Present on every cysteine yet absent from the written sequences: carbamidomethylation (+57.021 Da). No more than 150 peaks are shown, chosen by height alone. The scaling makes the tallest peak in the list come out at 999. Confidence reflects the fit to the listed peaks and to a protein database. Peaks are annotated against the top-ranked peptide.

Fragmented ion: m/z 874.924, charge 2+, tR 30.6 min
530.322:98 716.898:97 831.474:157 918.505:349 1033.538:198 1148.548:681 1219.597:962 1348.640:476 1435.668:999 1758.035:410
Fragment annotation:
mz,ion
831.474,y7
918.505,y8 +S
1033.538,y9 +D
1148.548,y10 +D
1219.597,y11 +A
1348.640,y12 +E
1435.668,y13 +S
Suggested sequence: EAISEADDSTSLNQIR, strong, 90%
Calculated mass: 1747.8224 Da | Matched intensity: 86% | Bonds covered: 7 of 15 | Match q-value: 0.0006

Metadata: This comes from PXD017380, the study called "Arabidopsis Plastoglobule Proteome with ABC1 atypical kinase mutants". The origin of the sample is Arabidopsis thaliana. Conditions of this sample: strain: Col-0; time: 2.5 weeks growth; medium: soil, 16 hour photoperiod. The peptides result from digestion with trypsin. The instrument in this experiment was Q Exactive.